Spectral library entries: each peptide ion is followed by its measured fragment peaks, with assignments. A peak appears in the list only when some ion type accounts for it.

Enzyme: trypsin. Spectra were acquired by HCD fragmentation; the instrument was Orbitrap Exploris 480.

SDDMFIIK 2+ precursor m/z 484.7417
* 104.053 | 382 imm(M)
* 120.081 | 895 imm(F)
* 129.102 | 859 y1-H2O
* 130.086 | 495 y1-NH3
* 147.113 | 999 y1
* 175.071 | 637 a2
* 203.066 | 593 b2
* 242.185 | 88 y2-H2O
* 260.196 | 633 y2
* 318.093 | 303 b3
* 373.280 | 202 y3
* 392.199 | 75 MFI internal
* 394.142 | 379 DMF internal
* 507.226 | 190 DMFI internal
* 509.168 | 98 DDMF internal
* 520.349 | 282 y4
* 651.389 | 273 y5
* 766.415 | 803 y6
* 881.442 | 345 y7
Conf.: very high, 99%

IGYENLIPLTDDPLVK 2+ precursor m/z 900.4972
* 129.102 | 54 y1-H2O
* 136.075 | 105 imm(Y)
* 147.112 | 59 y1
* 171.112 | 23 b2
* 183.149 | 23 IP-CO internal
* 185.164 | 26 LV-CO internal
* 211.143 | 31 IP internal
* 213.159 | 26 LV internal
* 244.091 | 37 EN internal
* 246.178 | 21 y2
* 293.111 | 20 YE internal
* 334.175 | 21 b3
* 341.217 | 35 NLI internal
* 357.174 | 51 ENL internal
* 407.154 | 24 YEN internal
* 456.317 | 176 y4
* 463.218 | 34 b4
* 464.174 | 20 GYEN internal
* 542.243 | 52 PLTDD internal
* 549.268 | 31 a5
* 560.229 | 72 b5-NH3
* 571.348 | 18 y5
* 577.257 | 99 b5
* 662.345 | 38 a6
* 673.320 | 140 b6-NH3
* 686.371 | 31 y6
* 690.345 | 151 b6
* 775.432 | 41 a7
* 786.401 | 55 b7-NH3
* 787.422 | 59 y7
* 803.432 | 71 b7
* 882.463 | 55 b8-H2O
* 883.455 | 21 b8-NH3
* 997.553 | 999 y9
* 1110.636 | 185 y10
* 1223.727 | 48 y11
* 1337.765 | 44 y12
* 1466.823 | 23 y13
Conf.: very high, 99%

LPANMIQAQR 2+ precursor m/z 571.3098
* 101.071 | 55 imm(Q)
* 104.053 | 207 imm(M)
* 175.118 | 180 y1
* 183.149 | 309 a2
* 211.143 | 419 b2
* 282.182 | 78 b3
* 283.140 | 197 PAN internal
* 374.213 | 120 y3
* 396.225 | 55 b4
* 414.179 | 110 PANM internal
* 502.272 | 343 y4
* 506.257 | 155 y9-NH3^2
* 514.768 | 999 y9^2
* 527.265 | 91 b5
* 562.801 | 100 precursor-NH3^2
* 615.355 | 512 y5
* 746.397 | 262 y6
* 860.439 | 683 y7
* 914.451 | 72 y8-NH3
* 931.475 | 848 y8
* 1028.529 | 271 y9
Conf.: very high, 99%